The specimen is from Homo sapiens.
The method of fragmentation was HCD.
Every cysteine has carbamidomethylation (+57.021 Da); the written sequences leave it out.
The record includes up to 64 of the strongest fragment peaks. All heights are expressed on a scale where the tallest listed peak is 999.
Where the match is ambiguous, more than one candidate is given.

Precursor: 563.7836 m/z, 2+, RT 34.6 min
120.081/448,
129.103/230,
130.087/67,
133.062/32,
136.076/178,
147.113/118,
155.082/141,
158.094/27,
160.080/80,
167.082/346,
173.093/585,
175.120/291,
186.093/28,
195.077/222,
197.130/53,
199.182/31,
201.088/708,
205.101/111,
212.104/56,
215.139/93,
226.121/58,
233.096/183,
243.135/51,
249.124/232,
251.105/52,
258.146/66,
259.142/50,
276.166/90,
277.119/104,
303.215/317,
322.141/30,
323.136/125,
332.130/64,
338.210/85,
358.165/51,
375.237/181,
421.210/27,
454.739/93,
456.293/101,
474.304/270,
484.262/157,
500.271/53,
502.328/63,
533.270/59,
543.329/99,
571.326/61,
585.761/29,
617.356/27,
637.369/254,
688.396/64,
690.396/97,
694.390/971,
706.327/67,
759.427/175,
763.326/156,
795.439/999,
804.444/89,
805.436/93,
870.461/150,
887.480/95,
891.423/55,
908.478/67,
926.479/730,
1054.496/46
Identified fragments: 175.120 (y1), 276.166 (y2), 375.237 (y3), 474.304 (y4), 637.369 (y5), 694.390 (y6), 795.439 (y7), 926.479 (y8), 201.088 (b2), 332.130 (b3), 158.094 (y1-NH3), 259.142 (y2-NH3), 456.293 (y4-H2O), 908.478 (y8-H2O), 454.739 (y8-H2O²⁺), 173.093 (a2), 205.101 (int MT-CO), 233.096 (int MT), 322.141 (int TGY), 421.210 (int TGYV), 136.076 (Y immonium)
Candidates:
1) AEMTGYVVTR | near certain
Calculated monoisotopic mass: 1125.5488 Da; Mass error: +3.4 ppm; Share of listed intensity explained: 56%; Source protein: Mitogen-activated protein kinase 13 (MAPK13, O15264); Location: 177-186; Neutral mass: 1125.553 Da